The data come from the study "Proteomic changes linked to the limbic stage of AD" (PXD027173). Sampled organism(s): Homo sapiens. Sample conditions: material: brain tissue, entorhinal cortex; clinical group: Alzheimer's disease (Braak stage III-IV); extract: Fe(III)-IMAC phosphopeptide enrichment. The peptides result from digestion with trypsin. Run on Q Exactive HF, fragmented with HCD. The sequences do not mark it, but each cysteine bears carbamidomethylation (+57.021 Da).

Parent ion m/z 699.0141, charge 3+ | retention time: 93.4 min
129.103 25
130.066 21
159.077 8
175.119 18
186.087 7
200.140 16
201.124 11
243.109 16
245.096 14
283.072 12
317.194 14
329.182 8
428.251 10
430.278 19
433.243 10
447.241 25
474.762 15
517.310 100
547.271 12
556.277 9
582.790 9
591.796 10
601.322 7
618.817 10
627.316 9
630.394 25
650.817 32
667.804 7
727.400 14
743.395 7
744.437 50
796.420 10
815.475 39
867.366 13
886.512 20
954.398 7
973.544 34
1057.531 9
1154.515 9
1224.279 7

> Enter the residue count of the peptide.
Its length is 20 residues.

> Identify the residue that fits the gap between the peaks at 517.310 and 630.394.
Observed 113.084, residue mass 113.084, matched to leucine or isoleucine (L/I).

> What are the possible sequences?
{"AKEVAEVS[Phospho]PMSAANISIAAR": "99%"}

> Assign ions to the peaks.
517.31 y5; 744.44 y7; 815.48 y8; 973.54 y10; 630.39 y6; 447.24 b9-H3PO4^2; 886.51 y9; 430.28 y4; 175.12 y1; 200.14 b2; 317.19 y3; 727.40 b7; 201.12 internal-IS; 428.25 b4; 591.80 b12-H3PO4^2; 796.42 b8-H3PO4; 556.28 b11-H3PO4^2; 627.32 b13-H3PO4^2; 329.18 b3; 159.08 internal-SA; 186.09 internal-AN; 601.32 y12^2